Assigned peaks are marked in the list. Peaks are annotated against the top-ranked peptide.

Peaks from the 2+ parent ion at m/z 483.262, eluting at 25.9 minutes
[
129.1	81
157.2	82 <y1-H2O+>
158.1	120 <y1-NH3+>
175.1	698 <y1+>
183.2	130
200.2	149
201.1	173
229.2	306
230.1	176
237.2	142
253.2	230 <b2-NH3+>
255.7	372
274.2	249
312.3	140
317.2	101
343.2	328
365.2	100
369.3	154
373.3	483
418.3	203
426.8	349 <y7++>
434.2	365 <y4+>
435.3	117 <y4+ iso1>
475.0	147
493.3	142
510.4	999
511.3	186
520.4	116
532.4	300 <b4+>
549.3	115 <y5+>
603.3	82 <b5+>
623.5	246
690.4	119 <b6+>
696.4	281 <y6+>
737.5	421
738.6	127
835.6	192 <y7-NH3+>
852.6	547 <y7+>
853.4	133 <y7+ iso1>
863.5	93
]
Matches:
- LRFDASTR (99%)
Theoretical neutral mass: 964.5090 Da; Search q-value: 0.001; Measured neutral mass: 964.509 Da

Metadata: The sample material stems from Mycolicibacterium smegmatis. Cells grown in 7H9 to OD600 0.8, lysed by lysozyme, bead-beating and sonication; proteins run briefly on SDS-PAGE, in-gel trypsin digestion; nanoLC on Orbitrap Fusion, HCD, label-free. Sample conditions: material: whole cells; medium: Middlebrook 7H9; time: mid-exponential phase (OD600 0.8); genotype: wild type. Digest: trypsin. Acquisition was done on Orbitrap Fusion. MS2 resolution: low (0.5 m/z tolerance).